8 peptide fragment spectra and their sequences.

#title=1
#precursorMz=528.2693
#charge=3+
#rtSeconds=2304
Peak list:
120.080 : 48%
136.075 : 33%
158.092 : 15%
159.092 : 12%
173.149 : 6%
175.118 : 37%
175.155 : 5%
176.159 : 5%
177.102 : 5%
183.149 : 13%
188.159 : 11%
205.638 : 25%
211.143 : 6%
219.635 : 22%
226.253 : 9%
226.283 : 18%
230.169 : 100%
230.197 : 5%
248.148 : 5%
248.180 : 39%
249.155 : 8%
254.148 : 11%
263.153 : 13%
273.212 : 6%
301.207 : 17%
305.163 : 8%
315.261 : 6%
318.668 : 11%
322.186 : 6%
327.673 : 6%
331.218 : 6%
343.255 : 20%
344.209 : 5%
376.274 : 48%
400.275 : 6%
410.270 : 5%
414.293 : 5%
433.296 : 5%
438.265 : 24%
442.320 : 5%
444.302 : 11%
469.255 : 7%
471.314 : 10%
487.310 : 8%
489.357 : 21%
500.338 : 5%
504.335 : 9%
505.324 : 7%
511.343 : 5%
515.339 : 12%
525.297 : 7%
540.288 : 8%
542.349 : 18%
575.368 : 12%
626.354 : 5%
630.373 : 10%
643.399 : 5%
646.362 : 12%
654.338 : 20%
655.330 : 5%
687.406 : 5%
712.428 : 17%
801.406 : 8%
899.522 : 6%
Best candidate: (tmt)-AHSEQFNAFFR
ID confidence: confident
Mods: a TMT 6/10/11-plex tag on the N-terminus
Precursor mass error: -1.9 ppm
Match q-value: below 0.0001
Precursor neutral mass: 1581.786 Da
Peak identities:
- intact tag, 230.169
- Imm-F, 120.080
- y1, 175.118
- b2, 438.265
- b2++, 219.635
- b4, 654.338
- b1, 301.207
- y1-NH3, 158.092
- b3++, 263.153
- b4-H2O++, 318.668
- b3-H2O++, 254.148
- y2-NH3, 305.163
- y6, 801.406
- y4, 540.288
- b3, 525.297
- y3, 469.255
- b4++, 327.673
- y2, 322.186
- a1, 273.212
- a2, 410.270

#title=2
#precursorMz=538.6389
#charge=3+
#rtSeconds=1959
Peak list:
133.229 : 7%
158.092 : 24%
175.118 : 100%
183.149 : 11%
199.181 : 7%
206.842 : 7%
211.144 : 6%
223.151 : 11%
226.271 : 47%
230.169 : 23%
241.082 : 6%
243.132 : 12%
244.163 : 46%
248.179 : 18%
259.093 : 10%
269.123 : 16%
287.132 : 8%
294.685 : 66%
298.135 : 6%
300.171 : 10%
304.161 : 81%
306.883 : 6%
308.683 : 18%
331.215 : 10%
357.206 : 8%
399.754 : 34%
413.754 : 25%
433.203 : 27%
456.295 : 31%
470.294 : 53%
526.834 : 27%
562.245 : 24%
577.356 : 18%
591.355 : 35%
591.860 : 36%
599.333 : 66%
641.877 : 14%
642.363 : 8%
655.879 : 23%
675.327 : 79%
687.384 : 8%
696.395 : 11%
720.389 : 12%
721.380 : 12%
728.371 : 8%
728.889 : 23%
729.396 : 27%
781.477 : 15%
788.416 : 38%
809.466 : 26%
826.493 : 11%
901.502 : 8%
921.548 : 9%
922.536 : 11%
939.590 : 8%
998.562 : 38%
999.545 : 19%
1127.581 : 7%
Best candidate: (tmt)-TREPLILEEER
ID confidence: confident
Mods: a TMT 6/10/11-plex tag on the N-terminus
Precursor mass error: -2.4 ppm
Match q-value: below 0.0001
Precursor neutral mass: 1612.895 Da
Peak identities:
- y1, 175.118
- y2, 304.161
- y5, 675.327
- b3-NH3, 599.333
- b6++, 470.294
- b2++, 244.163
- y6, 788.416
- y8, 998.562
- b8++ isotope, 591.860
- b8++, 591.355
- y3, 433.203
- b7++, 526.834
- b5-NH3, 809.466
- b5++, 413.754
- y1-NH3, 158.092
- y4, 562.245
- intact tag, 230.169
- b9++, 655.879
- b3++, 308.683
- b10++, 720.389
- internal LE, 243.132
- b5, 826.493
- b4-NH3, 696.395
- internal PL-CO, 183.149
- internal EE, 259.093
- b1, 331.215
- b3-NH3++, 300.171
- b6, 939.590
- b4++, 357.206
- y2-NH3, 287.132
- y7, 901.502
- y9, 1127.581
- internal EE-H2O, 241.082
- internal PL, 211.144

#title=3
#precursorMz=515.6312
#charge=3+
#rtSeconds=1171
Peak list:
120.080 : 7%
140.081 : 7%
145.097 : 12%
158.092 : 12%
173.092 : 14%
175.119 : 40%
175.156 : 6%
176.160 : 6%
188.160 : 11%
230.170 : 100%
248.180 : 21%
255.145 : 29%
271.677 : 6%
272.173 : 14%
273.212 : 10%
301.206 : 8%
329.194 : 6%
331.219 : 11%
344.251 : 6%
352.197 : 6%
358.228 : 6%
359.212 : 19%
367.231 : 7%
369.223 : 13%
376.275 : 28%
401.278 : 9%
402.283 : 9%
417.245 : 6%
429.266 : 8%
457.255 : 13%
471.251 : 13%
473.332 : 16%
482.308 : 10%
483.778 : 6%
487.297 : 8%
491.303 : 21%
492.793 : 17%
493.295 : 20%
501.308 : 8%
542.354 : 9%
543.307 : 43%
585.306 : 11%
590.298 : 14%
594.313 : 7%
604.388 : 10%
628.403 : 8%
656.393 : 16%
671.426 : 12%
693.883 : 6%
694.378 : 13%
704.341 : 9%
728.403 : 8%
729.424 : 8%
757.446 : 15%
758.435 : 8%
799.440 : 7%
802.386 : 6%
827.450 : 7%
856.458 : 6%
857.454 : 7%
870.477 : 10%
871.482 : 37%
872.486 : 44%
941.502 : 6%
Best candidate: (tmt)-RPANSGELDK(tmt)
ID confidence: fairly confident
Mods: a TMT 6/10/11-plex tag on the N-terminus and a TMT 6/10/11-plex tag on K10
Precursor mass error: -0.4 ppm
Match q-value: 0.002
Precursor neutral mass: 1543.872 Da
Peak identities:
- intact tag, 230.170
- y1, 376.275
- y2, 491.303
- b5-H2O++, 369.223
- b7++, 471.251
- b9++, 585.306
- y3, 604.388
- b7, 941.502

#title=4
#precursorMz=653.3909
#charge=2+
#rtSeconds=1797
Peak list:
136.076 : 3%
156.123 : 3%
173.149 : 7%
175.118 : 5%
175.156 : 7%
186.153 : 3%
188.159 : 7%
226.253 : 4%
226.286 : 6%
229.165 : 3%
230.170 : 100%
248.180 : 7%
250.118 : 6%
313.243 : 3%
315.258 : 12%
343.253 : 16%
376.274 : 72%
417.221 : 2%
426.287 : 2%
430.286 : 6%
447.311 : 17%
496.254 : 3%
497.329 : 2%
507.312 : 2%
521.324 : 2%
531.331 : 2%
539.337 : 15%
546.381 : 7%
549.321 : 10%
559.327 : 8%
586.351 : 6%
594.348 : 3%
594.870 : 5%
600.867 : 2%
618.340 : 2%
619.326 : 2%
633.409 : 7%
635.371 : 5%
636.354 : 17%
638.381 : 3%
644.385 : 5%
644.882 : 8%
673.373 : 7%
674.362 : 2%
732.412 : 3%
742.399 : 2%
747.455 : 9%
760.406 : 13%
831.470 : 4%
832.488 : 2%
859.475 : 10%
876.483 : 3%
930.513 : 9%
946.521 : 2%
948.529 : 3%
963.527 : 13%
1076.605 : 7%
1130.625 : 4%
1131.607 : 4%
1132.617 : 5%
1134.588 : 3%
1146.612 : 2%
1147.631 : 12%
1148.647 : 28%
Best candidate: (tmt)-LSENSVAK(tmt)
ID confidence: confident
Mods: a TMT 6/10/11-plex tag on the N-terminus and a TMT 6/10/11-plex tag on K8
Precursor mass error: -2.5 ppm
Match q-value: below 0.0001
Precursor neutral mass: 1304.767 Da
Peak identities:
- intact tag, 230.170
- y1, 376.274
- y2, 447.311
- b1, 343.253
- b5, 760.406
- y7, 963.527
- a1, 315.258
- b6, 859.475
- y5, 747.455
- b7, 930.513
- b3, 559.327
- precursor-NH3++, 644.882
- y3, 546.381
- b4, 673.373
- y4, 633.409
- b2, 430.286
- precursor-H2O++, 644.385
- a6, 831.470
- a5, 732.412
- b5-H2O, 742.399
- a3, 531.331

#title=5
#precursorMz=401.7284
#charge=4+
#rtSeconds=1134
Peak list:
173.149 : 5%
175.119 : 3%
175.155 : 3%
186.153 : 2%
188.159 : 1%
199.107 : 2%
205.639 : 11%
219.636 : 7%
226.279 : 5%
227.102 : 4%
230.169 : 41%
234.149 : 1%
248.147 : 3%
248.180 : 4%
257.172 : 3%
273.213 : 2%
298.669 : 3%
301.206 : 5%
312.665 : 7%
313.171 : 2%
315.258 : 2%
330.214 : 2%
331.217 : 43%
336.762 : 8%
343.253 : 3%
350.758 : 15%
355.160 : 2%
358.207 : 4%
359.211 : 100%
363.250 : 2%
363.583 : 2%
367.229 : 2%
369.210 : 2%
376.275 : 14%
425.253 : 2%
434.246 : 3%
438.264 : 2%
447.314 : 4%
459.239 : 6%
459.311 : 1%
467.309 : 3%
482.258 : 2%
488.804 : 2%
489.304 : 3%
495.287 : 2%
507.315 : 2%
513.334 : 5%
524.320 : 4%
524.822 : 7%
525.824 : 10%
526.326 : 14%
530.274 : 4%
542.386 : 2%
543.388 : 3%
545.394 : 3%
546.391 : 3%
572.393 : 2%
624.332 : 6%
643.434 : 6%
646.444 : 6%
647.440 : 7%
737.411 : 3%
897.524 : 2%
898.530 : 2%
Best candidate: (tmt)-AHGELPEQHK(tmt)
ID confidence: confident
Mods: a TMT 6/10/11-plex tag on the N-terminus and a TMT 6/10/11-plex tag on K10
Precursor mass error: -2.4 ppm
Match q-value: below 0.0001
Precursor neutral mass: 1602.884 Da
Peak identities:
- intact tag, 230.169
- y1, 376.275
- b2++, 219.636
- b4++, 312.665
- b4, 624.332
- y2, 513.334
- b1, 301.206
- y2++, 257.172
- y5++, 434.246
- b3++, 248.147
- b5, 737.411
- b7++, 482.258
- b5++, 369.210
- a1, 273.213
- b2, 438.264
- b3, 495.287

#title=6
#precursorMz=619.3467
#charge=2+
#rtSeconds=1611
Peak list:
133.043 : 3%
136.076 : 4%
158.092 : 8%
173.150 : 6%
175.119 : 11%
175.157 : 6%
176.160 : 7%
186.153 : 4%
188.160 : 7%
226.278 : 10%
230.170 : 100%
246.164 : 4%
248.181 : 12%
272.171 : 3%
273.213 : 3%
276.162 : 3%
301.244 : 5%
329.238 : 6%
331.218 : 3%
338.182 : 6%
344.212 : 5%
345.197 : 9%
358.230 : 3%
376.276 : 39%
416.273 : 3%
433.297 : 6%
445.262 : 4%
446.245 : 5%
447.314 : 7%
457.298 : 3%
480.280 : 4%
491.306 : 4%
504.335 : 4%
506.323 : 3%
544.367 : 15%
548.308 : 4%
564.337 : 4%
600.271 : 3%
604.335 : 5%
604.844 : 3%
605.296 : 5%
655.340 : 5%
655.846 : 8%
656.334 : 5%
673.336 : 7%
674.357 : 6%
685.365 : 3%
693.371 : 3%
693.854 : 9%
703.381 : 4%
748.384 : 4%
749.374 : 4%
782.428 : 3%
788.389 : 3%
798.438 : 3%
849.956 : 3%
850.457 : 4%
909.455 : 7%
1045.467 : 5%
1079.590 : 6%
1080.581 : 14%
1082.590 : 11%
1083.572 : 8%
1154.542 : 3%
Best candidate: (tmt)-VSEEGMK(tmt)
ID confidence: fairly confident
Mods: a TMT 6/10/11-plex tag on the N-terminus and a TMT 6/10/11-plex tag on K7
Precursor mass error: -0.1 ppm
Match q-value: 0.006
Precursor neutral mass: 1236.679 Da
Peak identities:
- intact tag, 230.170
- y1, 376.276
- y6, 909.455
- b4, 674.357
- b1, 329.238
- a1, 301.244
- y3, 564.337
- b2, 416.273

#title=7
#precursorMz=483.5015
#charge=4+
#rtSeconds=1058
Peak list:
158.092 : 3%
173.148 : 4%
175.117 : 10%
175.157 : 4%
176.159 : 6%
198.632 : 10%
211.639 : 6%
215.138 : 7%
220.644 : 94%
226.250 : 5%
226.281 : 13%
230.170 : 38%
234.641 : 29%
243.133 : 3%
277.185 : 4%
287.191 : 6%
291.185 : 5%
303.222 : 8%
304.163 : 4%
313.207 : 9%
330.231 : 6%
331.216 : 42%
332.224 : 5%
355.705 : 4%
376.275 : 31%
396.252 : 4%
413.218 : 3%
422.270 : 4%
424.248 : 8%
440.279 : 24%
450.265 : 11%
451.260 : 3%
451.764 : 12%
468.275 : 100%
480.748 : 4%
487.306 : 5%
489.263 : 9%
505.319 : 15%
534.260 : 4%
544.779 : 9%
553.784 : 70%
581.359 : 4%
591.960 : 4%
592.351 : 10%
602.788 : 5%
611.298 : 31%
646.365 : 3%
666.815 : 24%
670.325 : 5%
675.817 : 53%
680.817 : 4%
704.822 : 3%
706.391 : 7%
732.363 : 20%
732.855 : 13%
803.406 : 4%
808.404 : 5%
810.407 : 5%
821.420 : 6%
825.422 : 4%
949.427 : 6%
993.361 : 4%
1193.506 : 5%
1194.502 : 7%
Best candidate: (tmt)-THLEDERDNSEK(tmt)
ID confidence: confident
Mods: a TMT 6/10/11-plex tag on the N-terminus and a TMT 6/10/11-plex tag on K12
Precursor mass error: -1.5 ppm
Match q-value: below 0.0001
Precursor neutral mass: 1929.977 Da
Peak identities:
- b2, 468.275
- y7++, 553.784
- y9++, 675.817
- b1, 331.216
- intact tag, 230.170
- y1, 376.275
- y8++, 611.298
- b2++, 234.641
- a2, 440.279
- y9-H2O++, 666.815
- y10++, 732.363
- y2, 505.319
- b2-H2O, 450.265
- y3, 592.351
- y7-H2O++, 544.779
- y6++, 489.263
- a1, 303.222
- internal LE-CO, 215.138
- y4, 706.391
- y5, 821.420
- b3++, 291.185
- y8-NH3++, 602.788
- b9++, 670.325
- y2-H2O, 487.306
- b5, 825.422
- b3, 581.359
- b4++, 355.705
- y6-NH3++, 480.748
- y5-H2O, 803.406
- y11+++, 534.260
- internal LE, 243.133
- b5++, 413.218

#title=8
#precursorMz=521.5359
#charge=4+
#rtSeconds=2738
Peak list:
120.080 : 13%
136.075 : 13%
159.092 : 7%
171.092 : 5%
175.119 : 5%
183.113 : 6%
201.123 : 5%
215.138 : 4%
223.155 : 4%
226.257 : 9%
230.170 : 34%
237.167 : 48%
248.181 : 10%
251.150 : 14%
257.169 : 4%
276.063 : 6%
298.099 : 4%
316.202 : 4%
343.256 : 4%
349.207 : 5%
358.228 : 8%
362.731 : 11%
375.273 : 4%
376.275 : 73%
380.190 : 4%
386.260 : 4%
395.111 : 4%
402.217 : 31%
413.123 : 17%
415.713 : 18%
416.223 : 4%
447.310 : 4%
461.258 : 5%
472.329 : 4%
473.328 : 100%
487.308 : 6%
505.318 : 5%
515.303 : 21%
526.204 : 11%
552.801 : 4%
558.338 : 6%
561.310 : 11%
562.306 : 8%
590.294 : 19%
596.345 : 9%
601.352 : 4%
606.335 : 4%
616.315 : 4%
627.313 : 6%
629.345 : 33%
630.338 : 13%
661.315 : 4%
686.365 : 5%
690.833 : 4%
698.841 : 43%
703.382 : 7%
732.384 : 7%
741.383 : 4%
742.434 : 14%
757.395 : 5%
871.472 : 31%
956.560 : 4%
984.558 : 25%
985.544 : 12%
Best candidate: (tmt)-GDLNLELHC(cam)DLTPK(tmt)
ID confidence: confident
Mods: a TMT 6/10/11-plex tag on the N-terminus, carbamidomethylation on C9 and a TMT 6/10/11-plex tag on K14
Precursor mass error: -1.9 ppm
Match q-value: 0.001
Precursor neutral mass: 2082.114 Da
Peak identities:
- y2, 473.328
- y1, 376.275
- y2++, 237.167
- b10++, 698.841
- intact tag, 230.170
- b4, 629.345
- b2, 402.217
- b6, 871.472
- b7, 984.558
- b3, 515.303
- internal HC(cam)D, 413.123
- b5, 742.434
- internal LH, 251.150
- b8++, 561.310
- internal LHC(cam)D, 526.204
- a3, 487.308
- internal C(cam)D, 276.063
- internal HC(cam), 298.099
- internal ELH, 380.190
- a7, 956.560
- a4, 601.352
- internal LT, 215.138
- b8-NH3++, 552.801
- internal LH-CO, 223.155

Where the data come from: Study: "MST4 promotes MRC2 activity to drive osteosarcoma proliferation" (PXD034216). The biological source of the sample is Homo sapiens. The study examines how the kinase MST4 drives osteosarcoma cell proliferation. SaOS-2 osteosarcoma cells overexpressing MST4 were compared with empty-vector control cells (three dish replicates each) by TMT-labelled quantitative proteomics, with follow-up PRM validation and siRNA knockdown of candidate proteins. Experimental condition: strain: SaOS-2; material: osteosarcoma cells; tmt mix: MST4 overexpression and empty vector control, three replicates each. Cleavage enzyme: trypsin. Fragmentation: HCD; instrument: Orbitrap Fusion.